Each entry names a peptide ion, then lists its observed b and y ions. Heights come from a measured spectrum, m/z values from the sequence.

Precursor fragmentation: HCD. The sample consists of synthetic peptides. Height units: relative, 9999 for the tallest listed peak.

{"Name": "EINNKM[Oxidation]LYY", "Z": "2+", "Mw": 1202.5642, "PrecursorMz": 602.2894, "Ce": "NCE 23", "mz": [182.081,243.134,345.145,357.177,373.679,430.221,458.229,471.220,481.226,511.752,537.768,599.315,605.264,733.359,746.350,847.402,859.434,961.445,1022.498], "abundance": [9984,1924,8017,500,629,2805,287,478,817,3750,320,649,307,1058,1987,1308,9999,5195,5014], "ann": ["y1","b2","y2","b3","b6 2+","b7 2+","y3","b4","y7 2+","b8 2+","y8 2+","b5","y4","y5","b6","y6","b7","y7","b8"]}

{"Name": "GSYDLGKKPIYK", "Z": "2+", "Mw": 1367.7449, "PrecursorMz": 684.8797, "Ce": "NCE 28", "mz": [145.061,147.113,308.124,310.176,417.266,423.151,473.808,520.313,531.321,536.235,611.827,612.853,648.408,656.369,776.503,833.524,849.446,946.608,1059.583,1061.635,1222.647], "abundance": [908,3923,848,6489,766,4929,4653,5854,1111,1805,799,3586,2406,1146,1977,9999,2690,3796,2929,3542,1955], "ann": ["b2","y1","b3","y2","y7 2+","b4","y8 2+","y4","y9 2+","b5","b11 2+","y10 2+","y5","y11 2+","y6","y7","b8","y8","b10","y9","b11"]}

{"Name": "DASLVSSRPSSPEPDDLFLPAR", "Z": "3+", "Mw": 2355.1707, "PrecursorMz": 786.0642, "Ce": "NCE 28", "mz": [175.119,187.071,274.103,343.209,387.187,456.293,486.256,522.280,573.288,603.361,635.327,716.445,770.886,816.421,831.472,848.936,877.416,892.452,935.968,946.499,985.503,1000.506,1042.045,1043.552,1085.561,1087.538,1172.595,1269.647,1313.633,1540.764], "abundance": [261,1667,3327,1499,2221,988,1276,3078,265,2130,562,977,637,886,953,527,258,2175,9999,652,7426,272,1291,3071,1155,990,194,420,1684,147], "ann": ["y1","b2","b3","y3","b4","y4","b5","y9 2+","b6","y5","y11 2+","y6","y14 2+","b8","y7","y15 2+","b17 2+","y16 2+","y17 2+","y8","y18 2+","b10","y19 2+","y9","y20 2+","b11","y10","y11","b13","y14"]}

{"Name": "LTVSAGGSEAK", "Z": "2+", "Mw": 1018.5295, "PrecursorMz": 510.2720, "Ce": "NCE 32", "mz": [147.113,215.139,218.150,347.193,353.672,403.206,434.225,491.246,548.267,619.305,706.337,805.405,906.453], "abundance": [1623,3457,753,330,261,239,342,591,3449,3789,9999,7670,2383], "ann": ["y1","b2","y2","y3","y8 2+","y9 2+","y4","y5","y6","y7","y8","y9","y10"]}

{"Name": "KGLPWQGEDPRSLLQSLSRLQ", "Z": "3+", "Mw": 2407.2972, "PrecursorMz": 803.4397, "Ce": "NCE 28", "mz": [147.076,186.124,260.160,299.208,582.340,699.415,703.410,710.398,756.928,789.425,831.468,849.960,896.462,913.990,953.513,1007.029,1011.489,1055.556,1112.098,1140.608,1144.668,1397.822], "abundance": [289,30,65,303,59,9999,50,79,41,29,62,142,42,89,59,87,2168,612,30,140,35,25], "ann": ["y1","b2","y2","b3","b5","y12 2+","y6","b6","y13 2+","b14 2+","y7","y15 2+","b8","y16 2+","b17 2+","y17 2+","b9","y18 2+","y19 2+","y20 2+","y10","y12"]}

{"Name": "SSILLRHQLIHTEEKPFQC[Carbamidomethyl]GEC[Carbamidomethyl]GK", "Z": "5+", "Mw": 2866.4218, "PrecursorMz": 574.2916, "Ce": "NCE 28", "mz": [147.113,175.071,204.134,288.155,364.165,404.245,468.275,541.723,550.229,644.970,710.260,733.342,785.337,853.867], "abundance": [2149,9999,1450,2588,1687,1065,2190,1294,2196,2124,3034,2593,4140,4599], "ann": ["y1","b2","y2","b3","y3","b7 2+","b8 2+","y9 2+","y5","y16 3+","y6","y18 3+","y13 2+","y14 2+"]}

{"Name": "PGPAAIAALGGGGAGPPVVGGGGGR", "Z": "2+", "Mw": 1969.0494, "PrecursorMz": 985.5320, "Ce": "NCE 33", "mz": [155.081,175.119,252.134,323.171,346.183,394.208,403.205,460.226,507.293,559.295,578.330,649.367,755.416,762.451,819.472,852.469,908.495,909.490,980.527,990.537,1037.549,1061.574,1094.570,1118.595,1151.592,1208.613,1321.697,1392.734,1463.771,1576.855,1647.893], "abundance": [942,1011,651,3591,343,8525,687,2416,5263,1544,3457,4004,446,1911,682,2189,549,2510,873,418,1097,856,1473,446,3215,9999,4426,5473,6264,2210,700], "ann": ["b2","y1","b3","b4","y4","b5","y5","y6","b6","y7","b7","b8","y9","b9","b10","y10","y23 2+","y11","y12","b13","y13","b14","y14","b15","y15","y16","y17","y18","y19","y20","y21"]}

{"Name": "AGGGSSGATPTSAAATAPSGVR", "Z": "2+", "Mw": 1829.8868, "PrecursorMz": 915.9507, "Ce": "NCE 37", "mz": [129.066,175.119,186.087,243.109,274.187,330.141,331.209,417.173,418.241,474.194,515.294,545.231,586.331,646.279,687.378,758.416,829.453,900.490,987.522,1088.569,1185.622,1286.670,1357.707,1414.729,1501.760], "abundance": [264,1410,345,605,200,290,342,225,175,336,3305,431,1782,330,1472,1766,1929,1189,1583,764,9999,1786,637,818,341], "ann": ["b2","y1","b3","b4","y2","b5","y3","b6","y4","b7","y5","b8","y6","b9","y7","y8","y9","y10","y11","y12","y13","y14","y15","y16","y17"]}

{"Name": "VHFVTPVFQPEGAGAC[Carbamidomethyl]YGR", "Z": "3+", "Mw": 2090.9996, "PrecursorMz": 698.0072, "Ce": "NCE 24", "mz": [175.119,232.140,237.135,341.190,384.203,390.724,395.204,464.258,483.271,519.227,528.287,555.234,583.256,584.319,626.271,641.335,669.846,681.372,683.293,705.364,754.330,754.851,769.394,780.440,811.352,927.509,940.394,1037.447,1055.567,1165.505], "abundance": [277,235,523,612,684,467,290,1682,646,9999,561,568,224,2046,360,435,412,398,2671,222,470,266,137,6498,3149,2065,712,9784,3379,344], "ann": ["y1","y2","b2","b6 2+","b3","b7 2+","y3","b8 2+","b4","y10 2+","b9 2+","y4","y11 2+","b5","y5","b11 2+","b12 2+","b6","y6","b13 2+","y7","y14 2+","b15 2+","b7","y8","b8","y9","y10","b9","y11"]}